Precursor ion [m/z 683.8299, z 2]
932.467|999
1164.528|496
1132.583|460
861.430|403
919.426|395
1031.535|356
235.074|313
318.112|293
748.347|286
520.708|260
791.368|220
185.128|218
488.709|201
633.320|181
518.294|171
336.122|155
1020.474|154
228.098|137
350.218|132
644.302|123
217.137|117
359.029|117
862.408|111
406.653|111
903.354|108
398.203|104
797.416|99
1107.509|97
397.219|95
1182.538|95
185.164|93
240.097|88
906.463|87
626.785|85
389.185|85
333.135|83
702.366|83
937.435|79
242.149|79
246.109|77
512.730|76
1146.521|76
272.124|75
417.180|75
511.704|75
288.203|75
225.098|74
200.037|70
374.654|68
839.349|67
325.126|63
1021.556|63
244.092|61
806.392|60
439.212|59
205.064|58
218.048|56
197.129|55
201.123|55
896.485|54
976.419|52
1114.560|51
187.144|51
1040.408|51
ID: SM[Oxidation]TVALDDETIR, probability 0.99
Calculated monoisotopic mass: 1365.6446 Da | Error: +0.5 ppm | Share of listed intensity explained: 44% | Backbone bonds with an ion: 8 of 11 | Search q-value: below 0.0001 | From protein: Dihydroxy-acid dehydratase (ilvD, Q8KER4) | Position in protein: 511-522 | Protein's organism: Chlorobaculum tepidum
Ions assigned:
int AL	185.128
int TV	201.123
b2	235.074
b3-CH4SO	272.124
y2	288.203
b3-H2O	318.112
b3	336.122
b4-H2O	417.180
y4	518.294
y5	633.320
y6	748.347
y7	861.430
y8	932.467
y9	1031.535
y10	1132.583

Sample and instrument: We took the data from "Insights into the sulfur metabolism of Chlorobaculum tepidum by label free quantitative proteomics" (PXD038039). Source organism: Chlorobaculum tepidum TLS. Sample conditions: material: whole cell lysate; time: 20 hours post incubation. The digest was prepared with trypsin. Spectra were acquired by HCD fragmentation.